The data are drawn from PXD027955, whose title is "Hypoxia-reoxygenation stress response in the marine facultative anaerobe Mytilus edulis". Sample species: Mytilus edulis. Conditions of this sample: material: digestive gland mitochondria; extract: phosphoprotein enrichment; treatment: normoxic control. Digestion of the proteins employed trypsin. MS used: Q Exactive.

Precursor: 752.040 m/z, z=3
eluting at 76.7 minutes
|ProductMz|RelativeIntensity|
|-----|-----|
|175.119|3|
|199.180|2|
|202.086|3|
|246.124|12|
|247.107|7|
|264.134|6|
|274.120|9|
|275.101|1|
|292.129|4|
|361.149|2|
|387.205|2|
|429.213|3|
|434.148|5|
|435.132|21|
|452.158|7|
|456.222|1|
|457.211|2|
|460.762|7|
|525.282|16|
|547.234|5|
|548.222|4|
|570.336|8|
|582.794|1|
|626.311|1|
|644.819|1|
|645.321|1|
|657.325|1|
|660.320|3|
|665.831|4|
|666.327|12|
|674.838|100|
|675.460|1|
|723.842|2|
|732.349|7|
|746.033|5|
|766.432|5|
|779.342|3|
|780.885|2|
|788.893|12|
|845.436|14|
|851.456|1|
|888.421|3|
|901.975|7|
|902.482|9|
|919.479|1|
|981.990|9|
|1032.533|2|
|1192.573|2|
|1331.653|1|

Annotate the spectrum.
mz,ion
175.119,y(1)
264.134,a(2)
274.120,b(2)-H2O
275.101,b(2)-NH3
292.129,b(2)
387.205,internal C(+57.02)II
434.148,b(3)-H2O
435.132,b(3)-NH3
452.158,b(3)
460.762,y(8)++
525.282,y(9)++
547.234,b(4)-H2O
570.336,y(5)
582.794,y(10)++
626.311,y(11)++
660.320,b(5)-H2O
665.831,y(12)-H2O++
666.327,y(12)-NH3++
674.838,y(12)++
723.842,y(13)-NH3++
732.349,y(13)++
746.033,precursor-H2O+++
766.432,y(7)-NH3
788.893,y(14)++
845.436,y(15)++
888.421,b(7)-H2O
901.975,y(16)++
902.482,y(16)++ isotope
981.990,y(17)++
1032.533,y(9)-NH3
1331.653,y(12)-NH3

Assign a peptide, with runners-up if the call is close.
QYC(+57.02)IILDPSDEHGRPQLGR 99%

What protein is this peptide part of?
Major vault protein (MEDL_1285, A0A8S3PSE1), residues 308 to 326 (not unique: other genes encoding it, 1).

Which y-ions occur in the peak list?
y1, y5, y8, y9, y10, y11, y12, y13, y14, y15, y16 and y17.